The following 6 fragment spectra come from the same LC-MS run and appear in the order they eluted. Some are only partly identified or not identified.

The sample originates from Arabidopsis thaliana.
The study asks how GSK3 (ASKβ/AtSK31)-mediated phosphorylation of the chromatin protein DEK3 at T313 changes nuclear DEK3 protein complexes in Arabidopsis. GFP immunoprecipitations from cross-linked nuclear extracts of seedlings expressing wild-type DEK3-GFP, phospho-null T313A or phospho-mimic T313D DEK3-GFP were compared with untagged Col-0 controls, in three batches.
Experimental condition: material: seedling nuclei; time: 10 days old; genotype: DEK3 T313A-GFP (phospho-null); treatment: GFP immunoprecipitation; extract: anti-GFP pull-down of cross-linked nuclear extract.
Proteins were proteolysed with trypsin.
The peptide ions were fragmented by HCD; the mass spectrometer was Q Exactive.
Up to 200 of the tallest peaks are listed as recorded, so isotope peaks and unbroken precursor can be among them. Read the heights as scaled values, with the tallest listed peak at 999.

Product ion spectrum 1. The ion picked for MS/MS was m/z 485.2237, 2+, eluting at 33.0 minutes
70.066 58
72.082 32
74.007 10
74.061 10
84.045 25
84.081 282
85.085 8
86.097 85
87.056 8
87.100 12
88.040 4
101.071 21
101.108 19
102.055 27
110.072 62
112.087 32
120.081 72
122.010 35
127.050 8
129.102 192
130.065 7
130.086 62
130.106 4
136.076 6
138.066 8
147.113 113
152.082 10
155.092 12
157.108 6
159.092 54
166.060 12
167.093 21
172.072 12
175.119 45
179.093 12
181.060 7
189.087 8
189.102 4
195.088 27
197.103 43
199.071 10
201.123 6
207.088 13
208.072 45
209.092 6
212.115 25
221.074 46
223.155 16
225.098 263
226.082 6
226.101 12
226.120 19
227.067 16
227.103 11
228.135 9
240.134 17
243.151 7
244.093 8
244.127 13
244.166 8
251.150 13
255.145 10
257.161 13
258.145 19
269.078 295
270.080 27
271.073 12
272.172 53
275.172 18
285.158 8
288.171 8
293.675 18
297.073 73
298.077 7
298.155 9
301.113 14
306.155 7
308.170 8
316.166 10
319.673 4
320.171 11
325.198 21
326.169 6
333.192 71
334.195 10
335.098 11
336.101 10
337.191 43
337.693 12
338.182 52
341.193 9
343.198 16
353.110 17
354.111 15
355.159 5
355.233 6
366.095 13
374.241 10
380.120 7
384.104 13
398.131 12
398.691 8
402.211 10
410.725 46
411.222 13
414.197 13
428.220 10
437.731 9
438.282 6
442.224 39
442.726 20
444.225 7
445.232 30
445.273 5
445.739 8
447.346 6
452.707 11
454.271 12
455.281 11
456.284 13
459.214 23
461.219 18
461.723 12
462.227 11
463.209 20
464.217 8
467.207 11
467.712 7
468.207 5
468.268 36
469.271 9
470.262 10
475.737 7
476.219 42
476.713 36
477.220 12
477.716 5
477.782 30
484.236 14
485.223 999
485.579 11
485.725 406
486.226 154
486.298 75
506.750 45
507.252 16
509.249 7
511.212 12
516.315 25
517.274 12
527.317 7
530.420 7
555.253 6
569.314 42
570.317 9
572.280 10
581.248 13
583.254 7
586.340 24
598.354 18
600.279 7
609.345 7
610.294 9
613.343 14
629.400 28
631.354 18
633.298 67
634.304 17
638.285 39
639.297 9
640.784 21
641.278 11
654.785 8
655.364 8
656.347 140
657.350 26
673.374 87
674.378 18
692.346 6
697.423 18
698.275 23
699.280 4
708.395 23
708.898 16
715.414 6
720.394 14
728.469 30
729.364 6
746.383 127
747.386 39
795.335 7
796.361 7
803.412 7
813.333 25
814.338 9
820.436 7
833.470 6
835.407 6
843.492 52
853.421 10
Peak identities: y1 +R (175.12), y2 +P (272.17), y4^2 +GR (243.15), y5 +T (586.34), y5^2 (293.68), y6 +S (673.37), y6^2 (337.19), y7 +F (820.44), y7^2 (410.73), b2 +C[+45.9877]F (297.07), b3 +S (384.10), b6 +TGR (698.28), b7 +P (795.34), y1-H2O (157.11), y2-NH3 (255.15), y4-NH3 (468.27), y5-NH3 (569.31), y5-NH3^2 (285.16), y6-H2O (655.36), y6-NH3 (656.35), y7-NH3 (803.41), y7-NH3^2 (402.21), b3-H2O (366.10), a1 (122.01), a2 (269.08), parent-H2O^2 (476.22), parent-NH3^2 (476.71), parent^2 (485.22), immonium P (70.07), immonium T (74.06), immonium R-NH3 (112.09), immonium F (120.08), a2 isotope (270.08), b2 isotope (298.08), y6^2 isotope (337.69), y4-NH3 isotope (469.27), parent-NH3^2 isotope (477.22), parent^2 isotope (485.73), parent^2 2nd isotope (486.23), y5-NH3 isotope (570.32), y6-NH3 isotope (657.35), y6 isotope (674.38), b6 isotope (699.28)
Top candidate: C[+45.9877]FSTGRPR, probability 0.90
Protein match: Small ribosomal subunit protein uS14c (rps14, P56804)
Organism: Arabidopsis thaliana

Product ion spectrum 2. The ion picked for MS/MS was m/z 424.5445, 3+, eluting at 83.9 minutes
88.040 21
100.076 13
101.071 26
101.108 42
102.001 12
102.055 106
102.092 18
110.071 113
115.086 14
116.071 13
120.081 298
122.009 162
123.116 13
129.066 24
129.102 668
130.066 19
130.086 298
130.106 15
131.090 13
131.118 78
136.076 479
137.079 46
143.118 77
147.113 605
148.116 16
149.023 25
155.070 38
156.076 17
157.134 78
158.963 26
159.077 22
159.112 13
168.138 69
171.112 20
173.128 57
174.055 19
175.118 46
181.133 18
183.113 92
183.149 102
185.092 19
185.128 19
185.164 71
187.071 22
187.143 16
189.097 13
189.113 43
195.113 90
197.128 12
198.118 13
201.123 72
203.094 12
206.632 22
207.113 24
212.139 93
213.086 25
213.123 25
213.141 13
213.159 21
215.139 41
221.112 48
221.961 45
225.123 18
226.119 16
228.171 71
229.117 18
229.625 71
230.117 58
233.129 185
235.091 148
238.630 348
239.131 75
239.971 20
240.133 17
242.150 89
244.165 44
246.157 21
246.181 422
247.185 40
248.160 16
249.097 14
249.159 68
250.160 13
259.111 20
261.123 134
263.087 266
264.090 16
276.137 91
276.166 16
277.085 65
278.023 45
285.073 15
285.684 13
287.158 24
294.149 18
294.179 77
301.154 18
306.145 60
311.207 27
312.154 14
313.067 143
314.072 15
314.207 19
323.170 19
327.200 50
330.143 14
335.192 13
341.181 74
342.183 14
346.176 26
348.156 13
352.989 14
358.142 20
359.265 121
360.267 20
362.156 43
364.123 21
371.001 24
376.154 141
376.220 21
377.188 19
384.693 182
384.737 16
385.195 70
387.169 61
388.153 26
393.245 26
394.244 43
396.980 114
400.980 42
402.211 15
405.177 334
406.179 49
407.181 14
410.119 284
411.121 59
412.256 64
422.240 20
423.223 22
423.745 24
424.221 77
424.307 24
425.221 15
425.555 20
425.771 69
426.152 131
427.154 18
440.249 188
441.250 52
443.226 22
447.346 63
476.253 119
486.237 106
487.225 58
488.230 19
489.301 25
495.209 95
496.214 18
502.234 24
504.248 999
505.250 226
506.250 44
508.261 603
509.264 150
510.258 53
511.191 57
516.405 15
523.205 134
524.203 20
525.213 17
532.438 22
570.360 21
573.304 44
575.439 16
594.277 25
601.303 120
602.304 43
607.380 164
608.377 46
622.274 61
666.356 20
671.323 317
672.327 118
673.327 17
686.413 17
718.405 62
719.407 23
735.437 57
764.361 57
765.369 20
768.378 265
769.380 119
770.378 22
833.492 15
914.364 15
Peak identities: y1 +K (147.11), y2 +V (246.18), y3 +I (359.27), y4 +C[+45.9877] (508.26), y5 +Y (671.32), y6 +P (768.38), y6^2 (384.69), b2 +KM[+15.9949] (276.14), b3 +E (405.18), b3^2 (203.09), b4 +V (504.25), b5 +P (601.30), b5^2 (301.15), b6 +Y (764.36), y1-H2O (129.10), y1-NH3 (130.09), y2-H2O (228.17), b2-CH4SO (212.14), b2-NH3 (259.11), b3-CH4SO (341.18), b3-H2O (387.17), b3-NH3 (388.15), b4-CH4SO (440.25), b4-H2O (486.24), b4-NH3 (487.23), a1 (101.11), a3 (377.19), a4 (476.25), a5 (573.30), IV-CO internal (185.16), VP internal (197.13), EV-CO internal (201.12), IV internal (213.16), EV internal (229.12), PY-CO internal (233.13), C[+45.9877]I-CO internal (235.09), PY internal (261.12), C[+45.9877]I internal (263.09), M[+15.9949]E internal (277.09), YC[+45.9877]-CO internal (285.07), YC[+45.9877] internal (313.07), M[+15.9949]EV-H2O internal (358.14), C[+45.9877]IV internal (362.16), M[+15.9949]EV internal (376.15), PYC[+45.9877] internal (410.12), YC[+45.9877]I internal (426.15), PYC[+45.9877]I internal (523.21), PYC[+45.9877]IV internal (622.27), immonium E (102.06), immonium Y (136.08), y1-H2O isotope (130.11), y1-NH3 isotope (131.09), immonium Y isotope (137.08), y1 isotope (148.12), b2-CH4SO isotope (213.14), y2 isotope (247.19), C[+45.9877]I internal isotope (264.09), YC[+45.9877] internal isotope (314.07), b3-CH4SO isotope (342.18), y3 isotope (360.27), y6^2 isotope (385.20), b3 isotope (406.18), b3 2nd isotope (407.18), PYC[+45.9877] internal isotope (411.12), YC[+45.9877]I internal isotope (427.15), b4-CH4SO isotope (441.25), b4-NH3 isotope (488.23), b4 isotope (505.25), b4 2nd isotope (506.25), y4 isotope (509.26), PYC[+45.9877]I internal isotope (524.20), b5 isotope (602.30), y5 isotope (672.33), y5 2nd isotope (673.33), b6 isotope (765.37), y6 isotope (769.38), y6 2nd isotope (770.38)
Top candidate: KM[+15.9949]EVPYC[+45.9877]IVK, probability 0.90

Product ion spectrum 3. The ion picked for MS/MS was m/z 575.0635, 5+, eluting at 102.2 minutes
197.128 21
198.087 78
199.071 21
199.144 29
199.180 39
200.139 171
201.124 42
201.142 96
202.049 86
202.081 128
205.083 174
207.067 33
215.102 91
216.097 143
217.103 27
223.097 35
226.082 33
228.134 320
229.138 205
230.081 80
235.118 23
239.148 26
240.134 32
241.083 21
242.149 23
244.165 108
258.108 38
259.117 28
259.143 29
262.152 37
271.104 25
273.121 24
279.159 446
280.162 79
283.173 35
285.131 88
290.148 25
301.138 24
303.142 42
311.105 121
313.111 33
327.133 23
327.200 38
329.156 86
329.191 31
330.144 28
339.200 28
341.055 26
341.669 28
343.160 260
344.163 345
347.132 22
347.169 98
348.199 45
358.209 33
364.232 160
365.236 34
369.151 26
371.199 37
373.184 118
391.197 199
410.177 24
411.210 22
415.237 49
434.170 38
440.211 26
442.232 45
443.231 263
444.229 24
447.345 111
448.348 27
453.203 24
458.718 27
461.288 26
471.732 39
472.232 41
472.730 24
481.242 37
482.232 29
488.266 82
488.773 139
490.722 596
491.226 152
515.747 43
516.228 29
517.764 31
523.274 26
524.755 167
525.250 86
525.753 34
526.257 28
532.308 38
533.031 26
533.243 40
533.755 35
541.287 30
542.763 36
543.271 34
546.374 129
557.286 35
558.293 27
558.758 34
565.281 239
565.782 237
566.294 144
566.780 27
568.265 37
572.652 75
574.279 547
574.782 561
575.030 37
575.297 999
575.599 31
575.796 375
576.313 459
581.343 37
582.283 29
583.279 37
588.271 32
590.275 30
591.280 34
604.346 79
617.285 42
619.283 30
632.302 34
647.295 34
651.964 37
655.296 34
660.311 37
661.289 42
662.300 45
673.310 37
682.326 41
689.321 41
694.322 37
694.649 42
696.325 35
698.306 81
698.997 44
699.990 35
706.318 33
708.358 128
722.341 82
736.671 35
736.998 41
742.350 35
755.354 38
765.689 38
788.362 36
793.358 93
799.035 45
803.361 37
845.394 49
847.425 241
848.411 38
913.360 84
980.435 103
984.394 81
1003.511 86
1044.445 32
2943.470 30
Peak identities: nothing assigned
Top candidate: no reliable match

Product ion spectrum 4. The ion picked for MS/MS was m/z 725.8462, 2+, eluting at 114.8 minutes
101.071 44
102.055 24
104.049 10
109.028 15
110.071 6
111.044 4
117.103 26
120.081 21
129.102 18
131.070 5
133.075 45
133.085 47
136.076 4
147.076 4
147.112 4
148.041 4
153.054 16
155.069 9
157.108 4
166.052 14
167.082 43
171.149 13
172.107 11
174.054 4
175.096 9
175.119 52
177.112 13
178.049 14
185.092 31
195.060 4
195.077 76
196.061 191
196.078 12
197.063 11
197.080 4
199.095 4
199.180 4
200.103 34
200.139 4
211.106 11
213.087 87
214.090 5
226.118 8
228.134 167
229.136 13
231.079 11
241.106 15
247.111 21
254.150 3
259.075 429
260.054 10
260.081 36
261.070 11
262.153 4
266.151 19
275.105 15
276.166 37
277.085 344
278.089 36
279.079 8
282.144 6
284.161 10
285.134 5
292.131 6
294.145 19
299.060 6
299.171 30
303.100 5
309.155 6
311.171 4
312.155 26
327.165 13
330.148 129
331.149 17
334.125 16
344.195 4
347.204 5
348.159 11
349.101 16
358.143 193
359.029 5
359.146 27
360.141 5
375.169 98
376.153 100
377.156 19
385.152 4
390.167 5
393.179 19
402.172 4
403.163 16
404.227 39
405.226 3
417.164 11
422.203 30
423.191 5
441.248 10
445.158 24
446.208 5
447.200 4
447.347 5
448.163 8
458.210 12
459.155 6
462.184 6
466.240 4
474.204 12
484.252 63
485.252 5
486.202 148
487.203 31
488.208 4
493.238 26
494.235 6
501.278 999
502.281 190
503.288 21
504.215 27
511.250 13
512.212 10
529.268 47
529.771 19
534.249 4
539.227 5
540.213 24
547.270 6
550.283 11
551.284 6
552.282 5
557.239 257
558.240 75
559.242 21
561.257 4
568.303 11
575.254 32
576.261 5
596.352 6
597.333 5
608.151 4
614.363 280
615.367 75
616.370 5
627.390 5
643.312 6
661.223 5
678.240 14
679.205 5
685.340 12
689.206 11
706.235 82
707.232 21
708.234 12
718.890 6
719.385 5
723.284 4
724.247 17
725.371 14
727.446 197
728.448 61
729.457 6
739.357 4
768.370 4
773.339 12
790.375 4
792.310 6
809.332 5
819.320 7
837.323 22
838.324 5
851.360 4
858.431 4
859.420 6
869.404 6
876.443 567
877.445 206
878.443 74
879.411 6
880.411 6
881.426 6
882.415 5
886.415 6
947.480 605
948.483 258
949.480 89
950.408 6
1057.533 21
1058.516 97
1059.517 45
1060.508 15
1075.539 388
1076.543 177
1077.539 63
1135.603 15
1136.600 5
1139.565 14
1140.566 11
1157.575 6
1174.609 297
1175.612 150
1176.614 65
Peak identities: y1 +R (175.12), y2 +T (276.17), y3 +A (347.20), y4 +G (404.23), y5 +P (501.28), y6 +L (614.36), y7 +L (727.45), y8 +C[+45.9877] (876.44), y9 +A (947.48), y10 +Q (1075.54), y11 +V (1174.61), b2 +EM[+15.9949] (277.09), b3 +V (376.15), b4 +Q (504.22), b5 +A (575.25), b7 +C[+45.9877]L (837.32), b8 +L (950.41), y1-H2O (157.11), y5-NH3 (484.25), y6-H2O (596.35), y6-NH3 (597.33), y6-NH3^2 (299.17), y8-H2O (858.43), y8-NH3 (859.42), y10-H2O (1057.53), y10-NH3 (1058.52), y10-H2O^2 (529.27), y11-NH3 (1157.58), b2-CH4SO (213.09), b2-H2O (259.08), b3-CH4SO (312.16), b3-H2O (358.14), b4-H2O (486.20), b5-CH4SO (511.25), b5-H2O (557.24), b6-H2O (706.24), b7-H2O (819.32), b8-CH4SO (886.42), a1 (102.06), a3 (348.16), a7 (809.33), QA-CO internal (172.11), QA internal (200.10), VQ-CO internal (200.14), PGA internal (226.12), VQ internal (228.13), M[+15.9949]V internal (247.11), PGAT internal (327.17), AC[+45.9877]L internal (334.13), QAC[+45.9877] internal (349.10), M[+15.9949]VQ internal (375.17), M[+15.9949]VQA internal (446.21), QAC[+45.9877]L internal (462.18), immonium Q (101.07), b2-CH4SO isotope (214.09), VQ internal isotope (229.14), b2-H2O isotope (260.08), b2 isotope (278.09), b3-H2O isotope (359.15), b3 isotope (377.16), y4 isotope (405.23), y5-NH3 isotope (485.25), b4-H2O isotope (487.20), b4-H2O 2nd isotope (488.21), y5 isotope (502.28), y5 2nd isotope (503.29), y10-H2O^2 isotope (529.77), b5-H2O isotope (558.24), b5-H2O 2nd isotope (559.24), b5 isotope (576.26), y6 isotope (615.37), y6 2nd isotope (616.37), b6-H2O isotope (707.23), b6-H2O 2nd isotope (708.23), y7 isotope (728.45), y7 2nd isotope (729.46), b7 isotope (838.32), y8 isotope (877.45), y8 2nd isotope (878.44), y9 isotope (948.48), y9 2nd isotope (949.48), y10-NH3 isotope (1059.52), y10 isotope (1076.54), y10 2nd isotope (1077.54), y11 isotope (1175.61), y11 2nd isotope (1176.61)
Top candidate: EM[+15.9949]VQAC[+45.9877]LLPGATR, probability 0.90
Protein match: Small ribosomal subunit protein uS14c (rps14, P56804)
Organism: Arabidopsis thaliana

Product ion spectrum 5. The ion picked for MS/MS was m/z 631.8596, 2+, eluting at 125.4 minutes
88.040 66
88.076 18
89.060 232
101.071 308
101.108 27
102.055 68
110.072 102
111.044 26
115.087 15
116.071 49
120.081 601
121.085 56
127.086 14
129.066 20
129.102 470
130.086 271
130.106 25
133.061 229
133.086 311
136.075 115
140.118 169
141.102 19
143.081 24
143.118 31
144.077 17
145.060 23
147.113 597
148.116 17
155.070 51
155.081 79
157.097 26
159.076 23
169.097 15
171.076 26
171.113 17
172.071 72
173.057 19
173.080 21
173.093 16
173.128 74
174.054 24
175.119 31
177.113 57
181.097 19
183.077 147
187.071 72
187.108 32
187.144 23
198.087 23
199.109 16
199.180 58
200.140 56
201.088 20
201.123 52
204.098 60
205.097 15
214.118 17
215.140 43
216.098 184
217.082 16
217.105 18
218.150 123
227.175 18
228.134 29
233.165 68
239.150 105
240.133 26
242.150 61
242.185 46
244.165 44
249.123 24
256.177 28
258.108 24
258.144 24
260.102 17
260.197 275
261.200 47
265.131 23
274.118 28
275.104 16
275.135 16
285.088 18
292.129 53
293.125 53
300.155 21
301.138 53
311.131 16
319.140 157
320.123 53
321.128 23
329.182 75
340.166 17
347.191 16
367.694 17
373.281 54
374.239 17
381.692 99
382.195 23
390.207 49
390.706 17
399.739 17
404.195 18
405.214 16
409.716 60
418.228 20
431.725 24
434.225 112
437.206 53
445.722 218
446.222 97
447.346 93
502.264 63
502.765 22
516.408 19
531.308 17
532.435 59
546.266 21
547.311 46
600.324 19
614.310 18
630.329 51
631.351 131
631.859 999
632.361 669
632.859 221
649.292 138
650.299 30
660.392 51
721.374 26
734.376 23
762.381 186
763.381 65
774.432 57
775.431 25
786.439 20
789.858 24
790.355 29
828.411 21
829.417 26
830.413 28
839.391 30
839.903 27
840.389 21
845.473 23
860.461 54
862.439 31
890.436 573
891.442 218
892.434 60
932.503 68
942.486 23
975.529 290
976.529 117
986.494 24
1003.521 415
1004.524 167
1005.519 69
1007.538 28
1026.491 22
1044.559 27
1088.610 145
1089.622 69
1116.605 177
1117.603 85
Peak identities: y1 +K (147.11), y2 +I (260.20), y3 +I (373.28), y8 (1007.54), b2 +VR (256.18), b5 +FPC[+45.9877] (649.29), b6 +I (762.38), b6^2 (381.69), b7 +Q (890.44), b7^2 (445.72), b8 +I (1003.52), b8^2 (502.26), b9 +I (1116.61), y1-H2O (129.10), y1-NH3 (130.09), y2-H2O (242.19), b2-NH3 (239.15), b7-NH3^2 (437.21), b8-NH3 (986.49), a7 (862.44), a8 (975.53), a9 (1088.61), parent^2 (631.86), II-CO internal (199.18), II internal (227.18), IQ internal (242.15), immonium Q (101.07), immonium K (101.11), immonium F (120.08), immonium F isotope (121.09), y1-H2O isotope (130.11), y1 isotope (148.12), y2 isotope (261.20), b6^2 isotope (382.20), b7^2 isotope (446.22), b8^2 isotope (502.77), parent^2 isotope (632.36), parent^2 2nd isotope (632.86), b5 isotope (650.30), b6 isotope (763.38), b7 isotope (891.44), a8 isotope (976.53), b8 isotope (1004.52), b8 2nd isotope (1005.52), a9 isotope (1089.62), b9 isotope (1117.60)
Top candidate: VRFPC[+45.9877]IQIIK, probability 0.90

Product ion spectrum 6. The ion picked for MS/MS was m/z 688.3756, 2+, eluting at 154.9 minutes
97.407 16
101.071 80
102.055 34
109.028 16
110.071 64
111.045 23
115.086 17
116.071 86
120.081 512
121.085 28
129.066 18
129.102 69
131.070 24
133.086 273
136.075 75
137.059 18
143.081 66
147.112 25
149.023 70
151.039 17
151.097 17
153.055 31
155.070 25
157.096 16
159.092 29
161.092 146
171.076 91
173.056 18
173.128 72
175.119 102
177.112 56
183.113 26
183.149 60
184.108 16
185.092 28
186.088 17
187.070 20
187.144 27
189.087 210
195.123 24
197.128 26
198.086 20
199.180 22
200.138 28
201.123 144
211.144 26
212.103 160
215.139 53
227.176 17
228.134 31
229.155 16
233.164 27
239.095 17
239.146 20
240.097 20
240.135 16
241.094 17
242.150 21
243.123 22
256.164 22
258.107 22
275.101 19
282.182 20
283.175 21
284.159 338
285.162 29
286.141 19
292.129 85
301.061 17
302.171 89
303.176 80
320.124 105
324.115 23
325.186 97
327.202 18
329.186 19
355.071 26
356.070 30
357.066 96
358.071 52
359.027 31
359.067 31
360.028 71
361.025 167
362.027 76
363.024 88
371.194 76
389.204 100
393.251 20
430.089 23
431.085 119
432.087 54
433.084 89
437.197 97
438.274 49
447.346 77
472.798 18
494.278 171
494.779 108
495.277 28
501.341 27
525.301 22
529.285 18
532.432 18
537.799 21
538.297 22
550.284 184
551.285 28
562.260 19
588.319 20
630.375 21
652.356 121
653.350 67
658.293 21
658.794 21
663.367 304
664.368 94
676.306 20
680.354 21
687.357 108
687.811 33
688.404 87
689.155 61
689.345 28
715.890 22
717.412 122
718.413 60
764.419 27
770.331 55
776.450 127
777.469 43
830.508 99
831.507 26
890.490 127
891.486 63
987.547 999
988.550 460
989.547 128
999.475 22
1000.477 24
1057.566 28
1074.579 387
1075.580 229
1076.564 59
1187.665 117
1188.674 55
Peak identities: y1 +R (175.12), y2 +C[+45.9877] (324.12), y3 +L (437.20), y4 +I (550.28), y5 +I (663.37), y6 +I (776.45), y7 +N (890.49), y8 +P (987.55), y8^2 (494.28), y9 +S (1074.58), y9^2 (537.80), y10 +L (1187.67), b2 +ST (189.09), b3 +L (302.17), b4 +S (389.20), y9-NH3^2 (529.29), b2-H2O (171.08), b3-H2O (284.16), b4-H2O (371.19), a2 (161.09), SP-CO internal (157.10), LS-CO internal (173.13), LS-H2O internal (183.11), PN-CO internal (184.11), SP internal (185.09), TL-CO internal (187.14), TL-H2O internal (197.13), II-CO internal (199.18), NI-CO internal (200.14), LS internal (201.12), PN internal (212.10), TL internal (215.14), II internal (227.18), NI internal (228.13), PNI internal (325.19), PNII internal (438.27), b3-H2O isotope (285.16), y8^2 isotope (494.78), y8^2 2nd isotope (495.28), y9^2 isotope (538.30), y4 isotope (551.29), y5 isotope (664.37), y7 isotope (891.49), y8 isotope (988.55), y8 2nd isotope (989.55), y9 isotope (1075.58), y10 isotope (1188.67)
Top candidate: STLSPNIIILC[+45.9877]R, probability 0.90